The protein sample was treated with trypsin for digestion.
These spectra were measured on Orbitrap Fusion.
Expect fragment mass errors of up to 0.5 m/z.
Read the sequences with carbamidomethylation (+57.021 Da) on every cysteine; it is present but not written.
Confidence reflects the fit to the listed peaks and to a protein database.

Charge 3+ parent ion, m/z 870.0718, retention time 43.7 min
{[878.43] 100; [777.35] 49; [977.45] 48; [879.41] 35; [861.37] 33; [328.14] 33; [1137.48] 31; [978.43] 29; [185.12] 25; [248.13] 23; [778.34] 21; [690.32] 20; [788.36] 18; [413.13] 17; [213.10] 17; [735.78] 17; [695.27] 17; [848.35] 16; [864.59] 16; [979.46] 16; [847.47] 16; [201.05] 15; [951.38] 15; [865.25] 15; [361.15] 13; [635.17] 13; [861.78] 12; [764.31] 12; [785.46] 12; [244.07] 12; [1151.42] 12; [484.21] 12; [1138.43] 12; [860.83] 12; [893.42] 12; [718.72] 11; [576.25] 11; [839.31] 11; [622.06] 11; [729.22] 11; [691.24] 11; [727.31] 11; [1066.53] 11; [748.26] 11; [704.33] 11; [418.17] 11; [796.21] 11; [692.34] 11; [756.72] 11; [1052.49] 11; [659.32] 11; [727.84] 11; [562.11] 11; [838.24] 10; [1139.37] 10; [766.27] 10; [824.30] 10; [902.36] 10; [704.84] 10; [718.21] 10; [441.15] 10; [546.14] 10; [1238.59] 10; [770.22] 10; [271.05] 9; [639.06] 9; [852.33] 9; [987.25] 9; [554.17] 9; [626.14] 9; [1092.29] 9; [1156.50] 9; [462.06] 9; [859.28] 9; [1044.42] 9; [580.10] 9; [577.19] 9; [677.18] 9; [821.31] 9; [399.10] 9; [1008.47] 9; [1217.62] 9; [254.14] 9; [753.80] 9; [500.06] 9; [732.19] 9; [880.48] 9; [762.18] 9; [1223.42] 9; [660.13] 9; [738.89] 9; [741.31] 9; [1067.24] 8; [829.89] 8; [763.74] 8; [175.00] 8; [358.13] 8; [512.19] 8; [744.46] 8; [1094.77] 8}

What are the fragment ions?
m/z 248.13: y2
m/z 361.15: y3
m/z 418.17: y4
m/z 576.25: y6
m/z 690.32: y7
m/z 777.35: y8
m/z 878.43: y9
m/z 977.45: y10
m/z 1137.48: y11
m/z 1238.59: y12
m/z 213.10: b2
m/z 328.14: b3
m/z 441.15: b4
m/z 512.19: b5
m/z 659.32: b6
m/z 788.36: b7
m/z 951.38: b8
m/z 1008.47: b9
m/z 1052.49: b20++
m/z 861.37: y9-NH3
m/z 185.12: a2
m/z 727.31: y15++ or b14-H2O++
m/z 691.24: y7 isotope
m/z 778.34: y8 isotope
m/z 879.41: y9 isotope
m/z 978.43: y10 isotope
m/z 1138.43: y11 isotope

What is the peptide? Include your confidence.
1) LVDIAM[Oxidation]EYGM[Oxidation]GGTTCVTSNASGITK	very high, 99%

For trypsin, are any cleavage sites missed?
No missed sites.

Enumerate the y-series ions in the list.
y2, y3, y4, y6, y7, y8, y9, y10, y11 and y12.